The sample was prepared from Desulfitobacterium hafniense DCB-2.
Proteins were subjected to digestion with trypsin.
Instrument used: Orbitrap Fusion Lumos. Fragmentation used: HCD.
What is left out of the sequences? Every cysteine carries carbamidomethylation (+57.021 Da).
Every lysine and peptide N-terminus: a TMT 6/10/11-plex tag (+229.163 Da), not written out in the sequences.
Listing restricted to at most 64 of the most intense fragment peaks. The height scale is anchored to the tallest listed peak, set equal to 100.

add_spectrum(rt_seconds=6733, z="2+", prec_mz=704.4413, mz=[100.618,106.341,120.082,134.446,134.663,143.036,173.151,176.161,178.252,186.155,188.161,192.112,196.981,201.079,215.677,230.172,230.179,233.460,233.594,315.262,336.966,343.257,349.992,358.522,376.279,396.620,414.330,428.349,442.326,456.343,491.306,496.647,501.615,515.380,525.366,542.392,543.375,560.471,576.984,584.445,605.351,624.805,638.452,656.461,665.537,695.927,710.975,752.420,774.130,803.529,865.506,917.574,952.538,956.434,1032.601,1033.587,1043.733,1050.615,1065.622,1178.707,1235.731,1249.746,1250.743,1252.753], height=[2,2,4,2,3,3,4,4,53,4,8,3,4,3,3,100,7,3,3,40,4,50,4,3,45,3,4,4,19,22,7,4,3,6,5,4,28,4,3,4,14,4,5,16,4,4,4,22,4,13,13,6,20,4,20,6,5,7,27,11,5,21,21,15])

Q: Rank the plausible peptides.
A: ILSLFNDK (firm, 99%)

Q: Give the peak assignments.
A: y_1 = 376.279 | y_2 = 491.306 | y_3 = 605.351 | y_4 = 752.420 | y_5 = 865.506 | y_6 = 952.538 | y_7 = 1065.622 | b_1 = 343.257 | b_2 = 456.343 | b_3 = 543.375 | b_4 = 656.461 | b_5 = 803.529 | b_6 = 917.574 | b_7 = 1032.601 | b_3-H2O = 525.366 | b_4-H2O = 638.452 | a_1 = 315.262 | a_2 = 428.349 | a_3 = 515.380 | p-NH3 2+ = 695.927 | F immonium = 120.082 | whole tag = 230.172

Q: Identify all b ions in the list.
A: b1, b2, b3, b4, b5, b6 and b7.

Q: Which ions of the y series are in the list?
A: y1, y2, y3, y4, y5, y6 and y7.